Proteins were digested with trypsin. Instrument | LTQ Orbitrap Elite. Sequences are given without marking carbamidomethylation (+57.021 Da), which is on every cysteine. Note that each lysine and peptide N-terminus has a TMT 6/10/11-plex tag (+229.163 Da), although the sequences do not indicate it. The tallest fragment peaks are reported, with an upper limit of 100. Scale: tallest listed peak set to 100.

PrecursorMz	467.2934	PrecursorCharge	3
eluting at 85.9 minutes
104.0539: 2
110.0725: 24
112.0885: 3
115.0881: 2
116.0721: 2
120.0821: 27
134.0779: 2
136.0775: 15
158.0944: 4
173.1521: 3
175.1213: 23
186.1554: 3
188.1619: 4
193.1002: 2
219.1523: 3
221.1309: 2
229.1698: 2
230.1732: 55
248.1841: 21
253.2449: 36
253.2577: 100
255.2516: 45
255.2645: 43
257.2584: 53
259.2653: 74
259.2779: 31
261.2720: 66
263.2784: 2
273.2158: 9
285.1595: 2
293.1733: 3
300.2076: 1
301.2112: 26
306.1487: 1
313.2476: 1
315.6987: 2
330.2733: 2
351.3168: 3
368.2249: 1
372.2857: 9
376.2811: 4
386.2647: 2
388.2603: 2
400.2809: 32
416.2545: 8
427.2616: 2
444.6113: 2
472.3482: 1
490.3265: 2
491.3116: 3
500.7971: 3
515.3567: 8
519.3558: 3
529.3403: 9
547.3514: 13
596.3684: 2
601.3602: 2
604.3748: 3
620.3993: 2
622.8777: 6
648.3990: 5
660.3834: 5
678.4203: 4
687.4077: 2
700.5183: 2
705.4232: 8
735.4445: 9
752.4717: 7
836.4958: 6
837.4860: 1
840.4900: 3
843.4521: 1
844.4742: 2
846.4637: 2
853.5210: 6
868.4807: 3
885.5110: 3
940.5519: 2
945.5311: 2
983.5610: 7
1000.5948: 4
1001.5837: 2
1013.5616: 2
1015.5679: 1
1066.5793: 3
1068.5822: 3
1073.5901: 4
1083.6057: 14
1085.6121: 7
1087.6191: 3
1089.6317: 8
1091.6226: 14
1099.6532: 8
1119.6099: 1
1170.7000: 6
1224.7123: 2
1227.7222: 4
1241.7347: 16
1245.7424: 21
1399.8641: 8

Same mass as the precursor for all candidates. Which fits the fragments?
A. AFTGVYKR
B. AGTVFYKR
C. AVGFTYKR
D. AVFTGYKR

It's D: AVFTGYKR. Per candidate, the matched b and y ions number 5 for A, 5 for B, 9 for C and 13 for D.

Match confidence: 90%
Peak assignments:
ion	m/z
whole tag	230.1732
b2	400.2809
immonium F	120.0821
b1	301.2112
y1	175.1213
immonium Y	136.0775
b3	547.3514
a1	273.2158
y4-NH3	735.4445
b3-H2O	529.3403
a2	372.2857
y2-NH3	515.3567
p	1399.8641
b5	705.4232
y7	1099.6532
y4	752.4717
y6-NH3	983.5610
y5	853.5210
y5-NH3	836.4958
b4	648.3990
y1-NH3	158.0944
y6	1000.5948
y3-NH3	678.4203
a3	519.3558
y6 2+	500.7971
b6	868.4807
b7-H2O 2+	604.3748
a6	840.4900
immonium R-NH3	112.0885
y5 2+	427.2616
b5-H2O	687.4077
int FTG	306.1487
y4-NH3 2+	368.2249